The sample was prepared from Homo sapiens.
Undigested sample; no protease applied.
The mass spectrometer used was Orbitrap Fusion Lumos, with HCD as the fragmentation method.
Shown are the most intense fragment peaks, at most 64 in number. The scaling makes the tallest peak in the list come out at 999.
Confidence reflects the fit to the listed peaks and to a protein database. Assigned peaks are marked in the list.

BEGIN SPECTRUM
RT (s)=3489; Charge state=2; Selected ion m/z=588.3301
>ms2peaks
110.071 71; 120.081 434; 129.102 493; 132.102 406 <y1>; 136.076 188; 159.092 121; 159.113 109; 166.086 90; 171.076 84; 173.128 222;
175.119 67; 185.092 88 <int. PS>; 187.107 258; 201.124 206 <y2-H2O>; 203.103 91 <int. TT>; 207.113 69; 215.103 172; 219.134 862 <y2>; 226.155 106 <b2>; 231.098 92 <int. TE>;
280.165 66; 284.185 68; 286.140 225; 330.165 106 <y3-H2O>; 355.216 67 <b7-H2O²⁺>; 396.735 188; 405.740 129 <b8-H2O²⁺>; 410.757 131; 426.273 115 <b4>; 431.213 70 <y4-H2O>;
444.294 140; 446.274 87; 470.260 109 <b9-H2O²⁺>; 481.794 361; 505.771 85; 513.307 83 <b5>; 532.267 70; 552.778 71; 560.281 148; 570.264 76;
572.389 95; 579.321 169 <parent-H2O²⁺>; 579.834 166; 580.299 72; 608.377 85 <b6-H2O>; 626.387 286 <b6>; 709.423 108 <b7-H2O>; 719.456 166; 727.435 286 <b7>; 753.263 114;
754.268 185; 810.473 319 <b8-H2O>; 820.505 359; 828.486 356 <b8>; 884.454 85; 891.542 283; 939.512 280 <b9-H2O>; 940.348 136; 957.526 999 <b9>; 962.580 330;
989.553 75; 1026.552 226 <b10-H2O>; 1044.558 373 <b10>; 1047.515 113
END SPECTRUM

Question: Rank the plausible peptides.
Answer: KPSISITTESL
Match probability: 0.99
Other contenders: none

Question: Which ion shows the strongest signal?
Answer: What appears at m/z 957.526 is b9, namely the first 9 residues (KPSISITTE), charge 1+.

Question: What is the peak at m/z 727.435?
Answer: mz=727.435; ion=b7; description=the first 7 residues (KPSISIT), charge 1+